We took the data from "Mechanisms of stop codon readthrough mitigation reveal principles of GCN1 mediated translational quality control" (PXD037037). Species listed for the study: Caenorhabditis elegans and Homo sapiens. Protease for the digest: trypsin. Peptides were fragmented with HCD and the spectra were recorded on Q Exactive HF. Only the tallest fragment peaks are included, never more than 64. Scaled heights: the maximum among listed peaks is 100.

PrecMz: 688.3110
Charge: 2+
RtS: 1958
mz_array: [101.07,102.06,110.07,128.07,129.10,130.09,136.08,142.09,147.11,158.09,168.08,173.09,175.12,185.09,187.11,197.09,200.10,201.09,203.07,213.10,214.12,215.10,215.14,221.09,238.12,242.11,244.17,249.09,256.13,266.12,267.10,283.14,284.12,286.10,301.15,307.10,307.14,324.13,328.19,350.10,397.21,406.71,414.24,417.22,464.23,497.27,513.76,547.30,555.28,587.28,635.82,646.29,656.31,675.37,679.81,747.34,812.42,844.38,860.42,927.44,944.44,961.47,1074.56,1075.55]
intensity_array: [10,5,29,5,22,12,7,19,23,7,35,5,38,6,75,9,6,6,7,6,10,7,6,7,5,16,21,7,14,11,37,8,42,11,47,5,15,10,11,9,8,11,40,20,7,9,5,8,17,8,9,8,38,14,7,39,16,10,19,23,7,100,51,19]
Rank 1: SDM[+15.9949]VDHQQLMR, high
Calculated monoisotopic mass: 1374.6020 Da
Precursor mass error: +3.9 ppm
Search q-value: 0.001
Order not fixed by the main ion series: S1-D2, Q8-M10
Assigned peaks:
101.07: Imm-Q
110.07: Imm-H
158.09: y1-NH3
175.12: y1
203.07: b2
286.10: b3-CH4SO
350.10: b3
406.71: y6 2+
464.23: y7 2+
513.76: y8 2+
547.30: y4
555.28: y9-CH4SO 2+
587.28: y9 2+
656.31: precursor-CH4SO 2+
675.37: y5
812.42: y6
927.44: y7